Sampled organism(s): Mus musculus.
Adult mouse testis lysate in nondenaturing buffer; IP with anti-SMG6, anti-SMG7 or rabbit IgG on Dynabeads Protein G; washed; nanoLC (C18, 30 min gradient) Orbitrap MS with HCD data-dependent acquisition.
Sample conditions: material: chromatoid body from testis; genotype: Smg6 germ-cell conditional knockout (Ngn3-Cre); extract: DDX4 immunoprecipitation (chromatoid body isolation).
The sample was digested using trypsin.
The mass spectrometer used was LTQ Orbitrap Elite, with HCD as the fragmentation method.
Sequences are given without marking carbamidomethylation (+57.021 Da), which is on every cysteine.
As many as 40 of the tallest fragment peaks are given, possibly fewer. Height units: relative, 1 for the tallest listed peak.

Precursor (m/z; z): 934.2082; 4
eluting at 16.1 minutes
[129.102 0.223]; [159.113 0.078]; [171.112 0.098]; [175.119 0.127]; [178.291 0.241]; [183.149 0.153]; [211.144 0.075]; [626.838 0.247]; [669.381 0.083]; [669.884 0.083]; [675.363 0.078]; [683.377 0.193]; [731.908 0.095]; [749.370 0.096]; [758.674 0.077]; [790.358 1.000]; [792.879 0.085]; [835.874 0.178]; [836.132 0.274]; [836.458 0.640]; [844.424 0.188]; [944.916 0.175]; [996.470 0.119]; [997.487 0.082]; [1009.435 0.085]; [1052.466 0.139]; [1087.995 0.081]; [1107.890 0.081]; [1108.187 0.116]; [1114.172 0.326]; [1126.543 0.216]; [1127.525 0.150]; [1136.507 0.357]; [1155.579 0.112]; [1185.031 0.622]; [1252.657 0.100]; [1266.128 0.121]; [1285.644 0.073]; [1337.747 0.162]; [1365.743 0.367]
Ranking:
#1 [Acetyl]-ADKGSGGSRLPLALPPASQGCSSGGSGSSAGGSGNPRPPR 90%
Mods: acetylation on the N-terminus; Matched intensity: 55%; Bond coverage: 10 of 39; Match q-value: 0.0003; Protein: Hsp70-binding protein 1 (Hspbp1, Q99P31); Protein positions: 2-41; Neutral mass: 3732.804 Da
Explained peaks: 175.119 -> y1+ | 183.149 -> internal-LP-CO | 211.144 -> internal-LP | 626.838 -> b13++ | 683.377 -> b14++ | 731.908 -> b15++ | 749.370 -> y17++ | 790.358 -> y26+++ | 792.879 -> y18++ | 944.916 -> y21++ | 1052.466 -> y23++ | 1087.995 -> y24++ | 1126.543 -> y37+++ | 1136.507 -> y25++ | 1185.031 -> y26++ | 1252.657 -> b13+ | 1337.747 -> a14+ | 1365.743 -> b14+